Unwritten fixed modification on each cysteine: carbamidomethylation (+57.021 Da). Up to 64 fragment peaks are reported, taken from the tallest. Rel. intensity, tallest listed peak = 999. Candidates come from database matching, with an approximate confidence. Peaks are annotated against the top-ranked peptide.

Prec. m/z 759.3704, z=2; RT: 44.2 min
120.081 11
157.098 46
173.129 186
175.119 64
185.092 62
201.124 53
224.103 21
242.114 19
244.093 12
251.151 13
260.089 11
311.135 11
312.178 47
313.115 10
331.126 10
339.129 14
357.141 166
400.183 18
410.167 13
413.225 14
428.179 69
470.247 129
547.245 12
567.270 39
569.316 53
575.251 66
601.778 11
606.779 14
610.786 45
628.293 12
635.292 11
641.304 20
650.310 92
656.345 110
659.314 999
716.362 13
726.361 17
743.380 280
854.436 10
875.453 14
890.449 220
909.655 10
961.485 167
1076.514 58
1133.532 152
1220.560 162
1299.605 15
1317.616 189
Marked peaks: 175.119 (y1 +R), 312.178 (y2 +H), 413.225 (y3 +T), 470.247 (y4 +G), 569.316 (y5 +V), 656.345 (y6 +S), 743.380 (y7 +S), 890.449 (y8 +F), 961.485 (y9 +A), 1076.514 (y10 +D), 1133.532 (y11 +G), 567.270 (y11 2+), 1220.560 (y12 +S), 610.786 (y12 2+), 1317.616 (y13 +P), 659.314 (y13 2+), 201.124 (b2 +SL), 628.293 (b7), 601.778 (y12-H2O 2+), 1299.605 (y13-H2O), 650.310 (y13-H2O 2+), 173.129 (a2), 157.098 (internal VG), 185.092 (internal PS), 224.103 (internal PSG-H2O), 242.114 (internal PSG), 244.093 (internal GDA), 260.089 (internal SGD), 331.126 (internal SGDA), 357.141 (internal PSGD), 428.179 (internal PSGDA), 120.081 (F immonium)
Best hit: SLPSGDAFSSVGTHR
Confidence in the match: secure, 99%
Calculated mass: 1516.7270 Da
From protein: Ceramide transfer protein (CERT1, Q9Y5P4)
Species: Homo sapiens
Neutral mass: 1516.726 Da

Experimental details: The sample was taken from Homo sapiens. Peptides were fragmented with HCD.